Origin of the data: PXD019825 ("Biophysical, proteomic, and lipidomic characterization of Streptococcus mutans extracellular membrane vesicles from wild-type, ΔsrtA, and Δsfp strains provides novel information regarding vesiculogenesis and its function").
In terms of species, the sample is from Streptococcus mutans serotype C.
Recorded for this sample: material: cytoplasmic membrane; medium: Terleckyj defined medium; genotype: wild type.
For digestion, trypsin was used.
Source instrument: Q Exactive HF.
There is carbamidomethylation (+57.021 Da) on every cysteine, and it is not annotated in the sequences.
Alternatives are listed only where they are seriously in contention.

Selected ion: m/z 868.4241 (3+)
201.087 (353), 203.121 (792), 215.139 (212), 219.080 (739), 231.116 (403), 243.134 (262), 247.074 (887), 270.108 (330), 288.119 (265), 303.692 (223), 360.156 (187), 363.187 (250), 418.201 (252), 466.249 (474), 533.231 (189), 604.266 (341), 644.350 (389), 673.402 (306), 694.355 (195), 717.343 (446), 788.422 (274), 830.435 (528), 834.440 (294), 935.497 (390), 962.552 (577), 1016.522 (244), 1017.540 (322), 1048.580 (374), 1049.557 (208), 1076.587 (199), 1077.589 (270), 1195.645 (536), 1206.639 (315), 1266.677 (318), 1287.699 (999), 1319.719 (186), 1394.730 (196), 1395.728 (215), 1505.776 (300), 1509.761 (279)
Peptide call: DMIEAGTFTQDQAFLFDEQIRK (confidence 90%)
Modifications: none
Formula: C115H175N29O38S
Monoisotopic mass: 2602.2374 Da
Mass error: +5.0 ppm
Intensity explained: 32%
Order not shown by the fragments: D1-M2, E4-Q10, E18-K22
Peak assignments:
673.402 → y5
788.422 → y6
935.497 → y7
1048.580 → y8
1195.645 → y9
1266.677 → y10
1394.730 → y11
1509.761 → y12
247.074 → b2
360.156 → b3
219.080 → a2
1395.728 → y11 iso1